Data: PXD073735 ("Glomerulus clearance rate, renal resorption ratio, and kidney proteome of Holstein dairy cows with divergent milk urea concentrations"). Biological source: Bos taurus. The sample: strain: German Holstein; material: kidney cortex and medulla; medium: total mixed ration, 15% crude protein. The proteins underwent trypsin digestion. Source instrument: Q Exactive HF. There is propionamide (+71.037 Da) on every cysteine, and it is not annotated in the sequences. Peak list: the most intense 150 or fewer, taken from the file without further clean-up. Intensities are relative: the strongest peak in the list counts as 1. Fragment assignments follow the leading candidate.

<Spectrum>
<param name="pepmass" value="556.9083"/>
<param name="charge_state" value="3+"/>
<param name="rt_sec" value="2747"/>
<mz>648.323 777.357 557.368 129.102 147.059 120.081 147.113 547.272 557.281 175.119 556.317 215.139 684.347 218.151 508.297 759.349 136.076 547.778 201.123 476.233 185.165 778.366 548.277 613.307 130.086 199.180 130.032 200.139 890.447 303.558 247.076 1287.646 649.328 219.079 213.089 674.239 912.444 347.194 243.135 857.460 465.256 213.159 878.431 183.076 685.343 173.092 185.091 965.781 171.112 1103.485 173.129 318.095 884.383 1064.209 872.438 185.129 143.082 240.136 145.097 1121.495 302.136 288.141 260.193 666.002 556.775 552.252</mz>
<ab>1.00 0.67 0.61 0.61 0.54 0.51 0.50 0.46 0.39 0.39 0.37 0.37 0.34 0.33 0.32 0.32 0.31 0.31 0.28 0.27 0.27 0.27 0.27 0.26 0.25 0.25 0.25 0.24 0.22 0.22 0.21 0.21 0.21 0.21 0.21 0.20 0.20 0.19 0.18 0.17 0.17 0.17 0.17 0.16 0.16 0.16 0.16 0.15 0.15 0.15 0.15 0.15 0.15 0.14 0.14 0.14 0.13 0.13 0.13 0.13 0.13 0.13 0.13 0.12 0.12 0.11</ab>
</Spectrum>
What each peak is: [(147.113, "y1 +K"), (218.151, "y2 +A"), (347.194, "y3 +E"), (476.233, "y4 +E"), (547.272, "y5 +A"), (648.323, "y6 +T"), (777.357, "y7 +E"), (890.447, "y8 +L"), (1121.495, "y10 +GC"), (247.076, "b2 +MD"), (129.102, "y1-H2O"), (130.086, "y1-NH3"), (200.139, "y2-H2O"), (201.123, "y2-NH3"), (759.349, "y7-H2O"), (872.438, "y8-H2O"), (1103.485, "y10-H2O"), (552.252, "y10-H2O²⁺"), (219.079, "a2"), (302.136, "DSV internal"), (318.095, "DDS internal"), (548.277, "y5 isotope"), (649.328, "y6 isotope"), (778.366, "y7 isotope")]
Match: MDDSVGCLETAEEAK
How sure: confident
Alternative assignments: none
Modifications: only the fixed ones
Elemental formula: C66H109N17O29S2
Theoretical neutral mass: 1667.7019 Da
Error: +0.7 ppm
Bonds covered: 10 of 14
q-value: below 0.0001
Measured neutral mass: 1667.703 Da